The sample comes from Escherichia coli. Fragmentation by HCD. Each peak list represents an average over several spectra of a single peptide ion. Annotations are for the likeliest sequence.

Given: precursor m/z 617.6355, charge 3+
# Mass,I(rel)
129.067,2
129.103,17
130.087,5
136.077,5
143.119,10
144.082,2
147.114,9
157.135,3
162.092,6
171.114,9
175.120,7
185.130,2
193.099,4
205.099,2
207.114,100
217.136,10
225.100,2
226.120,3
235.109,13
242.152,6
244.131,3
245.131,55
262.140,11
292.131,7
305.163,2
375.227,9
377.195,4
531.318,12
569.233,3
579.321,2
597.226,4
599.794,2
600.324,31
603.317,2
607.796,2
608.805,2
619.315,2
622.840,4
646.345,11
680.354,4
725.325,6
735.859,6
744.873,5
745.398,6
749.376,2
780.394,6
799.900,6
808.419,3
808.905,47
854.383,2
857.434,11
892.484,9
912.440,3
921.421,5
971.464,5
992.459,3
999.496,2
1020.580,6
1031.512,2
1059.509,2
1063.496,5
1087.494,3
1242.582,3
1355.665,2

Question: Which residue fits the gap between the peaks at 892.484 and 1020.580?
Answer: The gap is 128.096, which matches lysine (K), residue mass 128.095.

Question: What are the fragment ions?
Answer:
- 147.114: y1 +K
- 262.140: y2 +D
- 375.227: y3 +L
- 531.318: y5 +GV
- 646.345: y6 +N[Deamidated]
- 892.484: y8 +FV
- 1020.580: y9 +K
- 579.321: y10²⁺ +H
- 622.840: y11²⁺ +S
- 680.354: y12²⁺ +D
- 744.873: y13²⁺ +E
- 780.394: y14²⁺ +A
- 808.905: y15²⁺ +G
- 235.109: b2 +SF
- 292.131: b3 +G
- 129.103: y1-H2O
- 130.087: y1-NH3
- 244.131: y2-H2O
- 799.900: y15-H2O²⁺
- 207.114: a2
- 129.067: int(GA)
- 205.099: int(FG)
- 225.100: int(SH)

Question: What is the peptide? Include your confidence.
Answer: SFGAEDSHKFVN[Deamidated]GVLDK (prob. 99%)

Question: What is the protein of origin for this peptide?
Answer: Transcription antitermination protein NusB (nusB, P0A780), residues 113 to 129.